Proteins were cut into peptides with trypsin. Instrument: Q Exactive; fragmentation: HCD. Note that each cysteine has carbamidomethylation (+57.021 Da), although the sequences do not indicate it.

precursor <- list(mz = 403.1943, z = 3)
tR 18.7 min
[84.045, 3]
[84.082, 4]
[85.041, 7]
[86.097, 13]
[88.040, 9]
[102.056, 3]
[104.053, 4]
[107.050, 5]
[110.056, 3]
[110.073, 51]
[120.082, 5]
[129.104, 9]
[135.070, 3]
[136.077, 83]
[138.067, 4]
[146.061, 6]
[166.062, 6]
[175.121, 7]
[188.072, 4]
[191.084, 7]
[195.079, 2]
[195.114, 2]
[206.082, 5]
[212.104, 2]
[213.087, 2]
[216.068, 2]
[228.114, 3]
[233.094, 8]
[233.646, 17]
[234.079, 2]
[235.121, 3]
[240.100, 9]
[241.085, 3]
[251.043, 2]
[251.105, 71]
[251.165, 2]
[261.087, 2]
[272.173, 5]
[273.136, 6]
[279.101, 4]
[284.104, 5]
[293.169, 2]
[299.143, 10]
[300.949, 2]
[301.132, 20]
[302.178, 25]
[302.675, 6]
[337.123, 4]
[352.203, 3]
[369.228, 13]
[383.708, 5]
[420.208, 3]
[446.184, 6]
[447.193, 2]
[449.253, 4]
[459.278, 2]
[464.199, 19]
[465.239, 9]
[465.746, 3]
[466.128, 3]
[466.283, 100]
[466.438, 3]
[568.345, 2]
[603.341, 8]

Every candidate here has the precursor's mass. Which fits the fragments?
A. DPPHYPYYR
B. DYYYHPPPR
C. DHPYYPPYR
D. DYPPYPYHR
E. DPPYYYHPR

Final answer: B, DYYYHPPPR. For the b and y ions, the match counts are 3 for A, 9 for B, 1 for C, 3 for D and 3 for E.

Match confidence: confident
Annotated peaks: 175.121 y1; 272.173 y2; 369.228 y3; 466.283 y4; 233.646 y4^2+; 603.341 y5; 302.178 y5^2+; 383.708 y6^2+; 465.239 y7^2+; 279.101 b2; 352.203 y3-NH3; 449.253 y4-NH3; 261.087 b2-H2O; 88.040 a1; 251.105 a2; 195.114 internal PP; 235.121 internal HP; 273.136 internal YH-CO; 301.132 internal YH; 464.199 internal YYH; 110.073 imm H; 136.077 imm Y